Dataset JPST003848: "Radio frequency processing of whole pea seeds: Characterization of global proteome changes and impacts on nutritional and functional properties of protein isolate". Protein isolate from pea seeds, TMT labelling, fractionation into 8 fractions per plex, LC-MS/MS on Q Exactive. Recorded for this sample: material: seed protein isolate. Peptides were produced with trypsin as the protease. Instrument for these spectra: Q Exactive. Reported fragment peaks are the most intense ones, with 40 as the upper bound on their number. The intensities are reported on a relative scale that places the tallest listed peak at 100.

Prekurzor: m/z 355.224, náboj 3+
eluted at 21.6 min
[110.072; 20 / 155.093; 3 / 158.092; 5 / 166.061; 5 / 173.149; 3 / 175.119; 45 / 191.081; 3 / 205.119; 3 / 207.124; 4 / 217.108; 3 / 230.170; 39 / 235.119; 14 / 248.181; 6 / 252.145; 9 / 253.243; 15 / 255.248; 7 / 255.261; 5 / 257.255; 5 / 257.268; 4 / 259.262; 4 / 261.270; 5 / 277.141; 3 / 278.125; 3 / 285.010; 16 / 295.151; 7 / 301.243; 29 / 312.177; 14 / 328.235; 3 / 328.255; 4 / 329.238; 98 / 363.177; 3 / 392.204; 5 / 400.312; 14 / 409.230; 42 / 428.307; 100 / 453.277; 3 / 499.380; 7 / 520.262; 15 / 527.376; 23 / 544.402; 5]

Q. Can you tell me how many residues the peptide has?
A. 7 residues long.

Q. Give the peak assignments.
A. [(175.12, "y1"), (312.18, "y2"), (409.23, "y3"), (205.12, "y3++"), (329.24, "b1"), (428.31, "b2"), (527.38, "b3"), (158.09, "y1-NH3"), (295.15, "y2-NH3"), (392.20, "y3-NH3"), (520.26, "y4-NH3"), (301.24, "a1"), (400.31, "a2"), (499.38, "a3"), (207.12, "int. PH-CO"), (235.12, "int. PH"), (363.18, "int. QPH"), (110.07, "Imm-H"), (230.17, "cleaved tag")]

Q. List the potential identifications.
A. (tmt)-VVVQPHR [99%]

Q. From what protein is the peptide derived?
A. Mediator of RNA polymerase II transcription subunit 36a (KIW84_012702, A0A9D5BI66, Pisum sativum), residues 131 to 137.

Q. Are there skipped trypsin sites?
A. Missed cleavages: none.